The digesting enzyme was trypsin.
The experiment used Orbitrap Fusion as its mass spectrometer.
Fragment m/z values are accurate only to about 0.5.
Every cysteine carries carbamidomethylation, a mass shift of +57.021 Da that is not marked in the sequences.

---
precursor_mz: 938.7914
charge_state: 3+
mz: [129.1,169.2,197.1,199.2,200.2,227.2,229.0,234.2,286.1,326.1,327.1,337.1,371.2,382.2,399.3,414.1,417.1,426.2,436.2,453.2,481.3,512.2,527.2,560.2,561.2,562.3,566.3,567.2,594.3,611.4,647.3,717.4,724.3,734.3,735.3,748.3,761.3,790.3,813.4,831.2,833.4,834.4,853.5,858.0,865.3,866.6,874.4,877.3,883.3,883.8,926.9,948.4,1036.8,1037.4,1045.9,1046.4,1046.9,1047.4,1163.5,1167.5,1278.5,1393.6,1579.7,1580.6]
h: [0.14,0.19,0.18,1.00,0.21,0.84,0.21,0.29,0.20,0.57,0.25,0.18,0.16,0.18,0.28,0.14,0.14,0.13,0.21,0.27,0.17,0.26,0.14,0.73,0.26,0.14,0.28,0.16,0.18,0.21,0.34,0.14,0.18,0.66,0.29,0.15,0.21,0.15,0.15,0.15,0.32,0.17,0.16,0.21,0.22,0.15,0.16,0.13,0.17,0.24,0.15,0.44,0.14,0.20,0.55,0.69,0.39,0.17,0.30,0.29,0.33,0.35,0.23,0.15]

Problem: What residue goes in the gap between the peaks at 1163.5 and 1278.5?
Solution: The spacing of 115.0 matches aspartate (D), whose residue mass is 115.0.

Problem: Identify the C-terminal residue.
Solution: Lysine, symbol K.

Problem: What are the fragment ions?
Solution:
- y2 +SK, 234.2
- y5 +PND, 560.2
- y6 +S, 647.3
- y7 +S, 734.3
- y8 +V, 833.4
- y8 2+, 417.1
- y9 +D, 948.4
- y11 +SK, 1163.5
- y12 +D, 1278.5
- y13 +D, 1393.6
- y14 +W, 1579.7
- y14 2+, 790.3
- y15 2+ +W, 883.8
- y18 2+ +PVE, 1046.4
- b2 +IL, 227.2
- b3 +V, 326.1
- b6 +GNN, 611.4
- b7 +L, 724.3
- y1-H2O, 129.1
- y15-H2O 2+, 874.4
- b6-NH3, 594.3
- a2, 199.2
- y5 iso1, 561.2
- y7 iso1, 735.3
- y8 iso1, 834.4
- y14 iso1, 1580.6

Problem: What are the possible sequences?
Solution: ILVGNNLPVEWWDDSKDVSSPNDSK 0.99

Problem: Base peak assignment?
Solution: Peak at m/z 199.2, assigned a2: the first 2 residues (IL), charge 1+, minus CO.

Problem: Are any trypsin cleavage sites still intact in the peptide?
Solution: 1: after K16.

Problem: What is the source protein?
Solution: Uncharacterized protein (Tery_4120, Q10X96), residues 516 to 540.

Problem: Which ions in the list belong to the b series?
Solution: b2, b3, b6 and b7.